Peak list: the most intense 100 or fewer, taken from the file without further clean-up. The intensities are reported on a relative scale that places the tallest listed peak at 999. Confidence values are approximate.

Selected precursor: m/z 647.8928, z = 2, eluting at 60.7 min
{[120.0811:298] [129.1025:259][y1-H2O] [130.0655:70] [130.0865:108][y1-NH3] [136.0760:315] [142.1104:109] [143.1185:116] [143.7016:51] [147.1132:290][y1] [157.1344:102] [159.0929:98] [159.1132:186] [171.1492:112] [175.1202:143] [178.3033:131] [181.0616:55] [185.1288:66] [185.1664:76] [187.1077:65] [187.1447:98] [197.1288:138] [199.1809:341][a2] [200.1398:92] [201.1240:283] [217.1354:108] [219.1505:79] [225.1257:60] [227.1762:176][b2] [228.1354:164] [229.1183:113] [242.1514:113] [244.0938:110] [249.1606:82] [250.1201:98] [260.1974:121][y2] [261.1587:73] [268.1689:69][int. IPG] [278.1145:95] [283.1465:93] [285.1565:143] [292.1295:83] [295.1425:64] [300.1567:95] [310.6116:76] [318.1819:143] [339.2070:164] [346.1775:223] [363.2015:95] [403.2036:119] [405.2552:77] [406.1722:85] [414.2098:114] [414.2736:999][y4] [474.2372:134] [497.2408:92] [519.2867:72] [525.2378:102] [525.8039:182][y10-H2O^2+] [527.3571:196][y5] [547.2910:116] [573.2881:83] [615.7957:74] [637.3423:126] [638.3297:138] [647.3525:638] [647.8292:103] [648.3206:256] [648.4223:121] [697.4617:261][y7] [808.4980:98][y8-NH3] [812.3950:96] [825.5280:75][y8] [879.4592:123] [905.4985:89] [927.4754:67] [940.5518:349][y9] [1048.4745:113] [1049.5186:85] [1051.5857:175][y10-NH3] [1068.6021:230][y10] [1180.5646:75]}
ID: ILQDQGIIPGIK (firm, 99%)
Monoisotopic mass: 1293.7656 Da | Bond coverage: 8 of 11 | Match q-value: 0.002 | Residues the ladder does not order: G6-I7, P9-G10

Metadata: The protease here was trypsin. The mass spectrometer was Orbitrap Fusion Lumos.